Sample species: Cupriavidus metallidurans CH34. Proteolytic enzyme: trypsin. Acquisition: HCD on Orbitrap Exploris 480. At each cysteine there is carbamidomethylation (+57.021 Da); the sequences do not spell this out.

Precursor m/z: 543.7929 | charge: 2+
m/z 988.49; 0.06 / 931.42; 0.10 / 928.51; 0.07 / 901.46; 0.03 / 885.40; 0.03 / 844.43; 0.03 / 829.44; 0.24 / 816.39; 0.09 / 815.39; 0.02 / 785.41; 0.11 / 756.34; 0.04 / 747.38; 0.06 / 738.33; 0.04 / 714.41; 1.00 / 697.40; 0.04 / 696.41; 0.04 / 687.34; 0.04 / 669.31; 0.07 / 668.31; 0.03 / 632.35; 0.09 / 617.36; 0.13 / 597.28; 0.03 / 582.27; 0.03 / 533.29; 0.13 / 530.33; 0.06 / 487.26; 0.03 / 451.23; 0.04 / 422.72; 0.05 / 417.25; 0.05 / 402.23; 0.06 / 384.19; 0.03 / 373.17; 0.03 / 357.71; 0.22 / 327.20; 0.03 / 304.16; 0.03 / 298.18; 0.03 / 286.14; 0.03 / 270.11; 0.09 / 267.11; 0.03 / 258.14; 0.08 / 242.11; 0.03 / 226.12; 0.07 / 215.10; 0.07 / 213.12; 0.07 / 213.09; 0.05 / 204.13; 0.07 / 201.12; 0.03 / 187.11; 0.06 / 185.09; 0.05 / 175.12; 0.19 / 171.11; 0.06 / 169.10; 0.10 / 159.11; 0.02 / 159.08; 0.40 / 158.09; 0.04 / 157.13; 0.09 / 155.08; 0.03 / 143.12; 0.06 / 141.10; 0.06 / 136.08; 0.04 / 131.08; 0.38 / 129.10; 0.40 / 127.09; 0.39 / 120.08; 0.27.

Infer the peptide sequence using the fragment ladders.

The precursor ion (m/z 543.7929, charge 2+) has a neutral mass of 1085.571 Da.

Starting from water plus a proton (19.018), the y series reads from the C-terminus:
y1 175.12: +156.10 = R
y2 304.16: +129.04 = E
y3 417.25: +113.09 = L/I
y4 530.33: +113.08 = L/I
y5 617.36: +87.03 = S
y6 714.41: +97.05 = P
y7 829.44: +115.03 = D
y8 928.51: +99.07 = V
From the final y ion to the whole peptide (MH+): 158.07 = perhaps A + S, or G + T (order unknown)

For the b series, read from the N-terminus and start from a proton (1.007):
b2 159.08: +158.07 = perhaps A + S, or G + T (order unknown)
b3 258.14: +99.06 = V
b4 373.17: +115.03 = D

The steps fix [158.07]VDPSLLER, where a mass stands for residues that they leave open. L is written for L/I.

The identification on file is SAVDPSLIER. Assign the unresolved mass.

SA accounts for the 158.07 gap (calc. 158.069).
The peptide's calculated mass is 1085.572 Da.

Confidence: 99%
Assigned peaks: {"a2": 131.08, "internal AV-CO": 143.12, "y1-NH3": 158.09, "b2": 159.08, "internal AV": 171.11, "y1": 175.12, "internal PS": 185.09, "internal VD-CO": 187.11, "internal SL": 201.12, "internal DP": 213.09, "internal VD": 215.10, "b3": 258.14, "internal AVD": 286.14, "internal PSL": 298.18, "y2": 304.16, "y6++": 357.71, "b4": 373.17, "y3": 417.25, "y4": 530.33, "y5": 617.36, "y6-H2O": 696.41, "y6": 714.41, "y7": 829.44, "y8": 928.51}